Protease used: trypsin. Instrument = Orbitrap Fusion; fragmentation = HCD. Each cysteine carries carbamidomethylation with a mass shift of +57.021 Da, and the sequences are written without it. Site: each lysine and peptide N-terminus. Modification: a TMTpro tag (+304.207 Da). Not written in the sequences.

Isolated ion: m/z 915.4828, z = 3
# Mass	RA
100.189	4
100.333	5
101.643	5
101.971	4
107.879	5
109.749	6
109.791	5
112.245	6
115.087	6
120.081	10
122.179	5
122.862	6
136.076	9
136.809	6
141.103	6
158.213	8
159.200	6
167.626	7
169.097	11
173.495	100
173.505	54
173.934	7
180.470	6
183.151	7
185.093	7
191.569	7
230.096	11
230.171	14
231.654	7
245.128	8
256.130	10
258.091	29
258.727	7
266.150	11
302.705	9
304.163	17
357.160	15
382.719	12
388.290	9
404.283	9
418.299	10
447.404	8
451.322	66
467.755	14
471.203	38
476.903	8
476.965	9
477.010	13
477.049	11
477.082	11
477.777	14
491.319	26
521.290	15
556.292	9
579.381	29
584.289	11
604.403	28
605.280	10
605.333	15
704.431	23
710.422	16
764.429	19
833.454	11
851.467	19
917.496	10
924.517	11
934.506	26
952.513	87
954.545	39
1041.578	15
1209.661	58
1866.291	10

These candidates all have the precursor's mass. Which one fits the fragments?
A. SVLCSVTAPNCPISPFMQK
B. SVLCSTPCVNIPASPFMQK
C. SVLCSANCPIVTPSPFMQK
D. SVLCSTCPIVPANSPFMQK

Answer: B

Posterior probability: 0.99
Explained peaks: 451.322 [y1], 579.381 [y2], 710.422 [y3], 954.545 [y5], 477.777 [y5++], 1041.578 [y6], 521.290 [y6++], 1209.661 [y8], 605.333 [y8++], 491.319 [b2], 604.403 [b3], 764.429 [b4], 851.467 [b5], 952.513 [b6], 833.454 [b5-H2O], 934.506 [b6-H2O], 924.517 [a6], 141.103 [int. PA-CO], 169.097 [int. PA], 185.093 [int. SP], 230.096 [int. PC-CO], 245.128 [int. PF], 256.130 [int. PAS], 258.091 [int. PC], 357.160 [int. PCV], 471.203 [int. PCVN], 584.289 [int. PCVNI], 120.081 [imm F]